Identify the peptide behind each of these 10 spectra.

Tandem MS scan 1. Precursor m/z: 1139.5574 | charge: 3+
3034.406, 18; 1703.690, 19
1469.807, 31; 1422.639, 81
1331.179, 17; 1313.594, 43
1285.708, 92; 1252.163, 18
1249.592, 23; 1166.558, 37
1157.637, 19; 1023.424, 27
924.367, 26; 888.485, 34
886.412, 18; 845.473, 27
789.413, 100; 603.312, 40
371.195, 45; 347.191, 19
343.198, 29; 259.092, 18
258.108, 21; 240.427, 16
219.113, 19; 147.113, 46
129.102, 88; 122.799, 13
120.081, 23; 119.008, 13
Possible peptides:
1. AADLKPFYEEEEVLGLAEVM[Oxidation]DYVSVQQAEK (confidence 0.90)
Chemical formula: C152H234N34O53S
Monoisotopic mass: 3415.6381 Da
Mass error: +3.6 ppm
Share of listed intensity explained: 61%
Cleavages seen: 10 of 29
Protein match: Adenine deaminase (adeC, P39761)
Matched peaks:
147.113  y1
347.191  y3
603.312  y5
789.413  y7
888.485  y8
1166.558  y10
1313.594  y11
258.108  b3
371.195  b4
1422.639  b12
129.102  y1-H2O
343.198  a4
259.092  internal-EE
120.081  F immonium

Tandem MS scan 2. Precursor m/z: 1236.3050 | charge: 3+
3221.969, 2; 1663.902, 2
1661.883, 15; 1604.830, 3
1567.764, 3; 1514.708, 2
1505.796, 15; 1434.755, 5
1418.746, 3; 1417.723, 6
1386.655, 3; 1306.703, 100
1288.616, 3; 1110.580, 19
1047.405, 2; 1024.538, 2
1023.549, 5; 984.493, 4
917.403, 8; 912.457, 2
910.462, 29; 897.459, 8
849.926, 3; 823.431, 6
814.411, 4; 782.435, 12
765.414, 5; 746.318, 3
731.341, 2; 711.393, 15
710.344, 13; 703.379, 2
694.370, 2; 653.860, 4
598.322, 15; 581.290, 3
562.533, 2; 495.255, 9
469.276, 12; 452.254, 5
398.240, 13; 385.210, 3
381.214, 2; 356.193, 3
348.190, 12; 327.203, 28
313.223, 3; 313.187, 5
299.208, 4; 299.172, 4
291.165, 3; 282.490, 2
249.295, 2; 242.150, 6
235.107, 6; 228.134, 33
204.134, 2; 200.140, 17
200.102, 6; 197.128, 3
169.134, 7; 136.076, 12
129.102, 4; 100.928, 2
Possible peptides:
1. NIVAAELADSC[+71.0371]EVQLAYAIGVAQPVSISINTFGSGK (confidence 0.90)
Protein match: S-adenosylmethionine synthase (metK, P54419)
Matched peaks:
204.134  y2
291.165  y3
348.190  y4
495.255  y5
710.344  y7
823.431  y8
910.462  y9
1023.549  y10
1110.580  y11
1306.703  y13
653.860  y13 2+
1434.755  y14
1505.796  y15
1661.883  y17
228.134  b2
327.203  b3
398.240  b4
469.276  b5
598.322  b6
711.393  b7
782.435  b8
897.459  b9
984.493  b10
1386.655  b13
1514.708  b14
129.102  y1-H2O
1417.723  y14-NH3
381.214  b4-NH3
452.254  b5-NH3
581.290  b6-NH3
694.370  b7-NH3
765.414  b8-NH3
200.140  a2
299.208  a3
169.134  internal-PV-CO
197.128  internal-PV
200.102  internal-AQ
235.107  internal-AY
242.150  internal-QL
299.172  internal-VAQ
313.187  internal-QLA
356.193  internal-GVAQ
385.210  internal-AAEL
136.076  Y immonium

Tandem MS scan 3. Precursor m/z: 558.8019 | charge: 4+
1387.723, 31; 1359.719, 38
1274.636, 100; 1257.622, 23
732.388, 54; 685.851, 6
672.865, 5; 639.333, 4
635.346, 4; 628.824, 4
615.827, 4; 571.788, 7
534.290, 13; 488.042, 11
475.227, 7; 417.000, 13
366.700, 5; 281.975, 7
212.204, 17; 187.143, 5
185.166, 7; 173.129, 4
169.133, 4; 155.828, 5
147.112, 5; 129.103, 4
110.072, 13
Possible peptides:
1. DYRRARAAAENIIPTSTGAAK (confidence 0.90)
Chemical formula: C94H158N32O31
Monoisotopic mass: 2231.1771 Da
Mass error: +0.6 ppm
Share of listed intensity explained: 74%
Cleavages seen: 6 of 20
Protein match: Glyceraldehyde-3-phosphate dehydrogenase 1 (gapA, P09124)
Matched peaks:
147.112  y1
534.290  y6
635.346  y7
732.388  y8
366.700  y8 2+
1274.636  b11
1387.723  b12
129.103  y1-H2O
571.788  b10-H2O 2+
1257.622  b11-NH3
628.824  b11-H2O 2+
685.851  b12-NH3 2+
1359.719  a12

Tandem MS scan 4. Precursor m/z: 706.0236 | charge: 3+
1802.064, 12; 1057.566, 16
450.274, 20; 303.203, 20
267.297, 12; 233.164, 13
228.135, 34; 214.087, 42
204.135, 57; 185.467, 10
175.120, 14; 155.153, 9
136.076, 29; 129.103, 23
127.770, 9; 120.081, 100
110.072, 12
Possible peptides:
1. GGIFM[Oxidation]FYNIHDELLFVGK (confidence 0.90)
Chemical formula: C101H146N22O26S
Monoisotopic mass: 2115.0499 Da
Mass error: -0.5 ppm
Share of listed intensity explained: 72%
Cleavages seen: 5 of 17
Protein match: Uncharacterized protein YurQ (yurQ, O32158)
Matched peaks:
204.135  y2
303.203  y3
450.274  y4
1057.566  y9
228.135  b3
129.103  y1-H2O
110.072  H immonium
120.081  F immonium
136.076  Y immonium

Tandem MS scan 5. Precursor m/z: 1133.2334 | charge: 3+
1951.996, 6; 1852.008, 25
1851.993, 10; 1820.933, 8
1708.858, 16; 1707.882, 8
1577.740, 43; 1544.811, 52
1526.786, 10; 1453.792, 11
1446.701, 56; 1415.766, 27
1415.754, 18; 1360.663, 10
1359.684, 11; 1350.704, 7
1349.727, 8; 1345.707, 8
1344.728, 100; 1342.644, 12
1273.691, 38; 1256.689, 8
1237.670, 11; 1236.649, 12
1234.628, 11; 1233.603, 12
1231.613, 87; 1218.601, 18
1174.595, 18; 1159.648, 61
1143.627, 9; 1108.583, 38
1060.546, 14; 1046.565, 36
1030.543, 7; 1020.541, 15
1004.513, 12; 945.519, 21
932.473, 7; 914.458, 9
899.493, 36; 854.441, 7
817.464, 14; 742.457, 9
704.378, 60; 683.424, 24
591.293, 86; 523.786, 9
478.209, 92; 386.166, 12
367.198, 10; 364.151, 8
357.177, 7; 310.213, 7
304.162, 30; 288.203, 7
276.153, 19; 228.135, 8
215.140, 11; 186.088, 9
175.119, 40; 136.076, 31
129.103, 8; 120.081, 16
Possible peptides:
1. RGLAATISEFINAAEYIMSQGNDQIILC[+71.0371]ER (confidence 0.90)
Protein match: Protein AroA(G) (aroA, P39912)
Matched peaks:
175.119  y1
304.162  y2
478.209  y3
591.293  y4
704.378  y5
817.464  y6
945.519  y7
1060.546  y8
1174.595  y9
1231.613  y10
1446.701  y12
1577.740  y13
683.424  b7
899.493  b9
1046.565  b10
523.786  b10 2+
1159.648  b11
1273.691  b12
1344.728  b13
1415.766  b14
1544.811  b15
1707.882  b16
854.441  b16 2+
1951.996  b18
1342.644  y11-NH3
1526.786  b15-H2O
186.088  internal-NA
215.140  internal-TI
228.135  internal-IN
357.177  internal-DQI
364.151  internal-SEF
386.166  internal-NAAE
120.081  F immonium
136.076  Y immonium

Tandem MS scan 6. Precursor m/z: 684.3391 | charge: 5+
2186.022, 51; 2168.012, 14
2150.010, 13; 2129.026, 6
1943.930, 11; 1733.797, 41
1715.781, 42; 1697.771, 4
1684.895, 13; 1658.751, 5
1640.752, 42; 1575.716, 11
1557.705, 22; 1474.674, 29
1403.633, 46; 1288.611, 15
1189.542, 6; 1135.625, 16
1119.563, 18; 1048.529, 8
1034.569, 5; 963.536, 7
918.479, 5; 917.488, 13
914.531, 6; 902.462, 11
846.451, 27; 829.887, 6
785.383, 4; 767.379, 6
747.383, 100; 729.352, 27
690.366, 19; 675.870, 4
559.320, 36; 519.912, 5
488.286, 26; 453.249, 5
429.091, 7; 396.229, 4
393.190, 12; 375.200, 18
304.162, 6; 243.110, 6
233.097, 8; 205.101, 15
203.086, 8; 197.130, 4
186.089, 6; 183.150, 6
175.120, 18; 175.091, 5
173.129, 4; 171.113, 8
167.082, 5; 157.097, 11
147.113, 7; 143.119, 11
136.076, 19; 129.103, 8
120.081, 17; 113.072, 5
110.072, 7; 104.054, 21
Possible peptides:
1. TPGHPEFGHTAGVDATTGPLGQGIAMAVGMAIAER (confidence 0.99)
Chemical formula: C147H233N43O47S2
Monoisotopic mass: 3416.6605 Da
Mass error: -0.4 ppm
Share of listed intensity explained: 77%
Cleavages seen: 21 of 34
Protein match: Transketolase (tkt, P45694)
Matched peaks:
175.120  y1
304.162  y2
375.200  y3
488.286  y4
559.320  y5
690.366  y6
747.383  y7
846.451  y8
917.488  y9
1048.529  y10
1119.563  y11
1684.895  y17
393.190  b4
1189.542  b12
1288.611  b13
1403.633  b14
1474.674  b15
1575.716  b16
1733.797  b18
1943.930  b20
2129.026  b22
2186.022  b23
729.352  b23 3+
1557.705  b16-H2O
1658.751  b17-H2O
829.887  b17-H2O 2+
1715.781  b18-H2O
2168.012  b23-H2O
171.113  a2
129.103  internal-GV-CO
157.097  internal-GV
175.091  internal-AM-CO
186.089  internal-GQ
203.086  internal-AM
243.110  internal-GQG
453.249  internal-PLGQG
104.054  M immonium
110.072  H immonium
120.081  F immonium

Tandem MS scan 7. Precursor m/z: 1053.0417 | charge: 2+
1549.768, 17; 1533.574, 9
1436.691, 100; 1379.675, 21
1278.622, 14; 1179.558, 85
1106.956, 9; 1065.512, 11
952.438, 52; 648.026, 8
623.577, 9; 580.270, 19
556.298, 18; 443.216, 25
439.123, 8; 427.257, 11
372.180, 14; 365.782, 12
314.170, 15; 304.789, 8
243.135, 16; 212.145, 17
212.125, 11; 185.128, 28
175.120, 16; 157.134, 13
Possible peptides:
1. LAIEELGTVNLGSIDEFER (confidence 0.98)
Chemical formula: C92H149N23O33
Monoisotopic mass: 2104.0688 Da
Mass error: +0.0 ppm
Share of listed intensity explained: 77%
Cleavages seen: 11 of 18
Protein match: Chromosome partition protein Smc (smc, P51834)
Matched peaks:
175.120  y1
580.270  y4
952.438  y8
1065.512  y9
1179.558  y10
1278.622  y11
1379.675  y12
1436.691  y13
1549.768  y14
185.128  b2
427.257  b4
556.298  b5
157.134  a2
243.135  internal-IE
314.170  internal-AIE

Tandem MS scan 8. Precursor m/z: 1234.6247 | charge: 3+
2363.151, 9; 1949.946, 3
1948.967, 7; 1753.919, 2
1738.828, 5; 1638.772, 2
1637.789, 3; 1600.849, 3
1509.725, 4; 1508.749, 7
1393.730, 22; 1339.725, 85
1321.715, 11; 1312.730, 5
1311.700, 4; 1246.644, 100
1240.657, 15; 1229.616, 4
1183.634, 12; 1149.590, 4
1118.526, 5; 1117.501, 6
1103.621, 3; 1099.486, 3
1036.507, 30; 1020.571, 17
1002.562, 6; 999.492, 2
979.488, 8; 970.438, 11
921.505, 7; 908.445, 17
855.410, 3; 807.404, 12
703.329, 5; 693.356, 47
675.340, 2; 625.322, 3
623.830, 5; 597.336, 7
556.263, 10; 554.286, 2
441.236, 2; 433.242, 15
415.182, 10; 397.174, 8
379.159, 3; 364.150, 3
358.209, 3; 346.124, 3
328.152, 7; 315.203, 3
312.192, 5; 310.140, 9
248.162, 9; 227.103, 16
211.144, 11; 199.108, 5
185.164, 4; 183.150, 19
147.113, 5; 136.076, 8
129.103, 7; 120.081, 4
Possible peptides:
1. KIVFSSSATVYGVPETSPITEDFPLGATNPYGQTK (confidence 0.99)
Chemical formula: C168H257N39O55
Monoisotopic mass: 3700.8512 Da
Mass error: +0.3 ppm
Share of listed intensity explained: 88%
Cleavages seen: 20 of 34
Protein match: UDP-glucose 4-epimerase (galE, P55180)
Matched peaks:
147.113  y1
248.162  y2
433.242  y4
693.356  y6
807.404  y7
908.445  y8
979.488  y9
1036.507  y10
1149.590  y11
1246.644  y12
623.830  y12 2+
1393.730  y13
1508.749  y14
1637.789  y15
1738.828  y16
1948.967  y18
2363.151  y22
921.505  b9
1020.571  b10
1183.634  b11
1240.657  b12
1339.725  b13
1753.919  b17
129.103  y1-H2O
358.209  y3-H2O
675.340  y6-H2O
1229.616  y12-NH3
1002.562  b10-H2O
1321.715  b13-H2O
183.150  internal-PI-CO
199.108  internal-PE-CO
211.144  internal-PI
227.103  internal-PE
310.140  internal-PET-H2O
312.192  internal-PIT
328.152  internal-PET
346.124  internal-TED
415.182  internal-PETS
441.236  internal-PITE
556.263  internal-PITED
625.322  internal-PETSPI
703.329  internal-PITEDF
120.081  F immonium
136.076  Y immonium

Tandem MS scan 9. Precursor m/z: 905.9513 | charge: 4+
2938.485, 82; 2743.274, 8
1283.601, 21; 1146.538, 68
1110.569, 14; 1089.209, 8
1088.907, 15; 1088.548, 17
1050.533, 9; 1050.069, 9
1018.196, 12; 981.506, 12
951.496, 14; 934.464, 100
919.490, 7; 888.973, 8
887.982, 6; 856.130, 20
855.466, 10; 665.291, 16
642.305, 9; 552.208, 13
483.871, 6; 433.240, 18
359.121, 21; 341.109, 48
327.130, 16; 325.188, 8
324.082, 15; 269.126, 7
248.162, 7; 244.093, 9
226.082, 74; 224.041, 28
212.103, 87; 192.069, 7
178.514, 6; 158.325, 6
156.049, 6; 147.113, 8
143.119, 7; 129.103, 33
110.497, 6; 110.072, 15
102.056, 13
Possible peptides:
1. ENDPNLSGDDVREGLTAIISIKHPDPQFEGQTK (confidence 0.90)
Chemical formula: C155H246N44O56
Monoisotopic mass: 3619.7754 Da
Mass error: +0.2 ppm
Share of listed intensity explained: 73%
Cleavages seen: 11 of 32
Protein match: DNA gyrase subunit B (gyrB, P05652)
Matched peaks:
147.113  y1
248.162  y2
433.240  y4
934.464  y8
1146.538  y10
1283.601  y11
642.305  y11 2+
919.490  y16 2+
855.466  y23 3+
2938.485  y27
244.093  b2
359.121  b3
129.103  y1-H2O
226.082  b2-H2O
341.109  b3-H2O
552.208  b5-H2O
665.291  b6-H2O
102.056  a1
212.103  internal-PN
325.188  internal-PNL
327.130  internal-NDP
110.072  H immonium

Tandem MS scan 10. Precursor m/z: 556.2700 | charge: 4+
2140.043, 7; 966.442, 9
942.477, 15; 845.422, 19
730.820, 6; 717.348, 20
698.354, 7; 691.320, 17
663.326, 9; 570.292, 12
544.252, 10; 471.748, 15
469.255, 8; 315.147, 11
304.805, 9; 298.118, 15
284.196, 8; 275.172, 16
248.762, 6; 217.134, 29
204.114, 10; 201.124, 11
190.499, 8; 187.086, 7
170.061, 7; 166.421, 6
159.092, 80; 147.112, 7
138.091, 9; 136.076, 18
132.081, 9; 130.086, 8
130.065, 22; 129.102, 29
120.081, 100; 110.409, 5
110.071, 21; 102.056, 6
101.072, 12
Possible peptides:
1. GSYHVFFQWQPFQTGHGAK (confidence 0.99)
Chemical formula: C106H140N28O26
Monoisotopic mass: 2221.0494 Da
Mass error: +0.7 ppm
Share of listed intensity explained: 71%
Cleavages seen: 10 of 18
Protein match: Sucrose-6-phosphate hydrolase (sacA, P07819)
Matched peaks:
147.112  y1
275.172  y3
138.091  y3 2+
469.255  y5
570.292  y6
698.354  y7
845.422  y8
942.477  y9
471.748  y9 2+
544.252  b5
691.320  b6
966.442  b8
129.102  y1-H2O
130.086  y1-NH3
201.124  y2-NH3
663.326  a6
315.147  internal-QW
101.072  Q immonium
110.071  H immonium
120.081  F immonium
136.076  Y immonium
159.092  W immonium

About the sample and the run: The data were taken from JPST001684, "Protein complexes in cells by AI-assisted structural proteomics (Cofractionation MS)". Sample: Bacillus subtilis subsp. subtilis str. 168. Proteolytic enzyme: trypsin. Spectra were acquired on Q Exactive.